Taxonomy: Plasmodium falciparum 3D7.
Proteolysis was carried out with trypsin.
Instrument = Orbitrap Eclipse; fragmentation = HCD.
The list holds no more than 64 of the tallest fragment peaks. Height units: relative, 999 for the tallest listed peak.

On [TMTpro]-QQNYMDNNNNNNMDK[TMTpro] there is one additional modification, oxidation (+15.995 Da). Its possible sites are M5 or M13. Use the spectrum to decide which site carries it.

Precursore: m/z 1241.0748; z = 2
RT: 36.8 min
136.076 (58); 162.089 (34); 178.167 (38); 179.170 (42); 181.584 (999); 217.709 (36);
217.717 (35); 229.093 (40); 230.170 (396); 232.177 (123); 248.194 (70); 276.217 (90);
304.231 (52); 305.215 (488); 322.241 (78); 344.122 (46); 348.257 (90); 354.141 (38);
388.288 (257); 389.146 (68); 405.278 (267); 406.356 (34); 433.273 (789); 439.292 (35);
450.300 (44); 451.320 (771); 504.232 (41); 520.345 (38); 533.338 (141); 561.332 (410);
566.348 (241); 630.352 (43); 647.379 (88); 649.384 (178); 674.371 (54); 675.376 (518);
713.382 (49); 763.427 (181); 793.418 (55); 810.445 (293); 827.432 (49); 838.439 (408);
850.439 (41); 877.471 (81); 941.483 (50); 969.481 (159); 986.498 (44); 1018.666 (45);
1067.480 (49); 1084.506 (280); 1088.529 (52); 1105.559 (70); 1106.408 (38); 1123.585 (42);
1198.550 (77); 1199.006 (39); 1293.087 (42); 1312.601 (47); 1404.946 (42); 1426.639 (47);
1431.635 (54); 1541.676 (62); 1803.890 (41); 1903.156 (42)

b5 at 969.481, b6 at 1084.506 and b7 at 1198.550 can be matched with the modification on M13, but not with it on M5. The modified site is M13, giving [TMTpro]-QQNYMDNNNNNNM[Oxidation]DK[TMTpro].

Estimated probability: 99%
Marked peaks: 451.320 y1, 566.348 y2, 713.382 y3, 827.432 y4, 433.273 b1, 561.332 b2, 675.376 b3, 838.439 b4, 969.481 b5, 1084.506 b6, 1198.550 b7, 1312.601 b8, 1426.639 b9, 649.384 y3-CH4SO, 763.427 y4-CH4SO, 877.471 y5-CH4SO, 1105.559 y7-CH4SO, 1067.480 b6-NH3, 405.278 a1, 533.338 a2, 647.379 a3, 810.445 a4, 941.483 a5, 229.093 internal-NN, 344.122 internal-DNN, 136.076 Y immonium, 305.215 whole tag